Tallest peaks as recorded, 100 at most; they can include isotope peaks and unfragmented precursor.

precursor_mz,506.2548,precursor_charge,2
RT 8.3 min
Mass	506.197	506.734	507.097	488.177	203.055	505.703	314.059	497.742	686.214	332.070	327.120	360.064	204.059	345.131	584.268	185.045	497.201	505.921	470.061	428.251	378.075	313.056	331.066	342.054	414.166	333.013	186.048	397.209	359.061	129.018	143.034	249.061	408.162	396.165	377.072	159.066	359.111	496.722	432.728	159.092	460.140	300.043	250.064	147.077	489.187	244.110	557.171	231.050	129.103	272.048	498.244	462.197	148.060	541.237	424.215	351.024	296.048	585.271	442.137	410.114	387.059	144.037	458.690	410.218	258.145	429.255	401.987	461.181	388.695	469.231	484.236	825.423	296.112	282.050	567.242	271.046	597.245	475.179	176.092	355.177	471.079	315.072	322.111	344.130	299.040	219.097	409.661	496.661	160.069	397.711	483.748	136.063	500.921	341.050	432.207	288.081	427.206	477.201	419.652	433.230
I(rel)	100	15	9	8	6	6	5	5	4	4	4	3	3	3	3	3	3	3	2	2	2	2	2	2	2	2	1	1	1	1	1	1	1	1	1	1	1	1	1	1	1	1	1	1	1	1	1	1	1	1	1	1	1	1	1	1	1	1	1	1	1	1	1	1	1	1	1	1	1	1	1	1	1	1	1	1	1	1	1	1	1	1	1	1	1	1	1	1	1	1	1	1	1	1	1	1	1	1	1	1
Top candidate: WGKVGGHAAE [0.90]
Formula: C45H66N14O13 | Monoisotopic mass: 1010.4934 Da | Source protein: Hemoglobin subunit alpha (HBA, P01966) | Residues: 15-24 | Neutral mass: 1010.495 Da | Order not shown by the fragments: K3-V4, G5-A8
Annotation: 497.742 [precursor-NH3^2], 397.209 [b8^2], 432.728 [b9^2], 159.092 [Imm-W], 244.110 [b2], 498.244 [precursor-NH3^2+i], 148.060 [y1], 541.237 [y6], 424.215 [b9-NH3^2], 388.695 [b8-NH3^2], 825.423 [y9], 355.177 [b3-NH3], 219.097 [y2], 397.711 [b8^2+i], 433.230 [b9^2+i]

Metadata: The sample was obtained from Homo sapiens. Experimental condition: strain: A375; material: melanoma cells; extract: MHC class I immunopeptides (mild acid elution); method: Orbitrap Astral, data dependent acquisition. Digestion enzyme: none used. Ions fragmented via HCD.